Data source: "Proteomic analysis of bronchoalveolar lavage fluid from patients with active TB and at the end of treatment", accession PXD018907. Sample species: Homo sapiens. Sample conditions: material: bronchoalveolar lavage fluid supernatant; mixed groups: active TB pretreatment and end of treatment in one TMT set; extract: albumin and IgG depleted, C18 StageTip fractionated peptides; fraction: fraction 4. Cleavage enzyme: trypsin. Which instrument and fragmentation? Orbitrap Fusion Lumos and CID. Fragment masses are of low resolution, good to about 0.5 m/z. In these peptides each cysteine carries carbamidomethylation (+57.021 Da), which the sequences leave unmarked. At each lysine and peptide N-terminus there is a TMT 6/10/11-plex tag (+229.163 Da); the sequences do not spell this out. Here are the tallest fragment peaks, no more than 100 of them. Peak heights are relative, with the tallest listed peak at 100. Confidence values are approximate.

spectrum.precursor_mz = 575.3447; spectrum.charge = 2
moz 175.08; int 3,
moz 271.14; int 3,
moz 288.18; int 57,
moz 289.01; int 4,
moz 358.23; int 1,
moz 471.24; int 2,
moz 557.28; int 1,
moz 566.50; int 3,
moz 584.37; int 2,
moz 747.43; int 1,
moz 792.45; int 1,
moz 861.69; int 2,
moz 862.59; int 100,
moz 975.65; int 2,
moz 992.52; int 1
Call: QLLYDIR, 99%
PTMs: only the fixed ones
Elemental formula: C50[13C]4H89N12[15N]O14
Error: -0.7 ppm
Explained intensity: 93%
Cleavages seen: 5 of 6
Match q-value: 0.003
Neutral mass: 1148.675 Da
Peptide ends: one end was not made by the enzyme
Order not shown by the fragments: none
Peak labels:
175.08  y1
288.18  y2
792.45  y6
358.23  b1
584.37  b3
747.43  b4
862.59  b5
975.65  b6
271.14  y2-NH3